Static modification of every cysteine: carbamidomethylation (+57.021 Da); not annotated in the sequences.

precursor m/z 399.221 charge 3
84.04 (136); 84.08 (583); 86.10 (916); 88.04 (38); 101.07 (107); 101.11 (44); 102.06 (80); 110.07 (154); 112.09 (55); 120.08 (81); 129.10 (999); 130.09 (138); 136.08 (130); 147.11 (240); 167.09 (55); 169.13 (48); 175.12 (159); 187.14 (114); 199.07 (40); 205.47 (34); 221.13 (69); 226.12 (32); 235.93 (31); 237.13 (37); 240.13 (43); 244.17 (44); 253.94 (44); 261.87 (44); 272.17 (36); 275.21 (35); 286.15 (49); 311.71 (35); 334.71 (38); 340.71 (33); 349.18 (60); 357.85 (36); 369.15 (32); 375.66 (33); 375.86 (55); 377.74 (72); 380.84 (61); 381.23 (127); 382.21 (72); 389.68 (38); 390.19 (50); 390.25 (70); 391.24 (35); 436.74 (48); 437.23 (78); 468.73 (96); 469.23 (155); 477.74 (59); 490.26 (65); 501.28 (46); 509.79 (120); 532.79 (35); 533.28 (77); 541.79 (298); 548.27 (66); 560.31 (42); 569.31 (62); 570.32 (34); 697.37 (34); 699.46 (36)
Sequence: IKQEQFM[+15.9949]KK 0.99
Calculated mass: 1194.6431 Da
Source protein: Small ribosomal subunit protein uS15m (MRPS15, P82914)
Protein positions: 106-114
Protein's organism: Homo sapiens
Marked peaks:
m/z 147.11: y1
m/z 275.21: y2
m/z 569.31: y4
m/z 697.37: y5
m/z 349.18: y5^2
m/z 477.74: y7^2
m/z 541.79: y8^2
m/z 129.10: y1-H2O
m/z 130.09: y1-NH3
m/z 468.73: y7-H2O^2
m/z 469.23: y7-NH3^2
m/z 509.79: y8-CH4SO^2
m/z 532.79: y8-H2O^2
m/z 533.28: y8-NH3^2
m/z 84.04: immonium E-H2O
m/z 84.08: immonium K-NH3
m/z 86.10: immonium L/I
m/z 101.07: immonium Q
m/z 101.11: immonium K
m/z 102.06: immonium E
m/z 120.08: immonium F

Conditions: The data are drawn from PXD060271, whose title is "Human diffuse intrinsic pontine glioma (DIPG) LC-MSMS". Species sampled: Homo sapiens. Whole cell lysates pulled down with anti-Flag affinity gel; eluates run on SDS-PAGE, Coomassie-stained, all bands excised and in-gel digested; LC-MS/MS on Q Exactive HF; proteins searched against human UniProt at 1% FDR. Proteolytic enzyme: trypsin. Which instrument and fragmentation? Q Exactive HF and HCD.